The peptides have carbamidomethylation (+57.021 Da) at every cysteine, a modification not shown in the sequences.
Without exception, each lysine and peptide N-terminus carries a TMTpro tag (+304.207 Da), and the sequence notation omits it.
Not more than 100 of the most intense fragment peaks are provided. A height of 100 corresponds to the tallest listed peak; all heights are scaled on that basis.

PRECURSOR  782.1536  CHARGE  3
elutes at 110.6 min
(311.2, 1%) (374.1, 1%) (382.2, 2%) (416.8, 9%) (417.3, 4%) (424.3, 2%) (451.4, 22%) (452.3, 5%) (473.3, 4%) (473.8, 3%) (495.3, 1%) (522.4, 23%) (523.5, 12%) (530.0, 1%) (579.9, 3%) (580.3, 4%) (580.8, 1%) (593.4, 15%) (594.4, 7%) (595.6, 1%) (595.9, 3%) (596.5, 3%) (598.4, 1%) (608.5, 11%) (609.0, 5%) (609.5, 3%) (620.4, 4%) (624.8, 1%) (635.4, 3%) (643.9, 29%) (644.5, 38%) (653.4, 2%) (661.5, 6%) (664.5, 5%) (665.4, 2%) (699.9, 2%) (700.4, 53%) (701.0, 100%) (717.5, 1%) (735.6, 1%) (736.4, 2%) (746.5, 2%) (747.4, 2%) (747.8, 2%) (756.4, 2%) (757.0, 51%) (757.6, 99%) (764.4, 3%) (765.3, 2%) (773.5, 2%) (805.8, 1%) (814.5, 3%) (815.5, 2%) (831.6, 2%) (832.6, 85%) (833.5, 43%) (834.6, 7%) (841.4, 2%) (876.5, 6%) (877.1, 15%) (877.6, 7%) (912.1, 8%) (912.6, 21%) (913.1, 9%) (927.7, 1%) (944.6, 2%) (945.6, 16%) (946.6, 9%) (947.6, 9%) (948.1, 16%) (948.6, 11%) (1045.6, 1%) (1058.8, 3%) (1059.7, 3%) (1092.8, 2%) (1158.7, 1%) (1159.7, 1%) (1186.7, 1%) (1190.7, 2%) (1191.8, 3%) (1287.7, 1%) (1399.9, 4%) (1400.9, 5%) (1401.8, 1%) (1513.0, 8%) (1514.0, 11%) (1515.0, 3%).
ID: ITQAVDILGAILPAAAAK
Confidence: confident, 98%
Could also be: -
Elemental formula: C95[13C]14H188N22[15N]4O29; Mass error: +0.1 ppm; Matched intensity: 49%; Bonds covered: 9 of 17; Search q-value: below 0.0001; Measured neutral mass: 2343.439 Da; Order taken from the database: I1-V5, D6-G9, P13-A14
Ions assigned:
* 451.4 = y1
* 522.4 = y2
* 593.4 = y3
* 664.5 = y4
* 832.6 = y6
* 416.8 = y6^2
* 945.6 = y7
* 473.3 = y7^2
* 1058.8 = y8
* 764.4 = y13^2
* 608.5 = b9^2
* 643.9 = b10^2
* 1399.9 = b11
* 1513.0 = b12
* 757.0 = b12^2
* 876.5 = b15^2
* 912.1 = b16^2
* 947.6 = b17^2
* 700.4 = b11^2 or b4-H2O
* 452.3 = y1+i
* 594.4 = y3+i
* 665.4 = y4+i
* 833.5 = y6+i
* 946.6 = y7+i

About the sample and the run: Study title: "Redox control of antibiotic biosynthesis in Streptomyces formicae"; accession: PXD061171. Organism: Streptomyces formicae. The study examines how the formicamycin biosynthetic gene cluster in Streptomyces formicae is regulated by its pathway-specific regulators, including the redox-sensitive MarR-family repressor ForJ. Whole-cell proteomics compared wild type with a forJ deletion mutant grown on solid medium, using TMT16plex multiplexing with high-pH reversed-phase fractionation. Sample details: material: whole-cell biomass; medium: SFM agar; time: 5 days growth. Digestion of the proteins employed trypsin. Instrument and fragmentation method: Orbitrap Eclipse, CID. The fragment scans are low resolution (about ±0.5 m/z).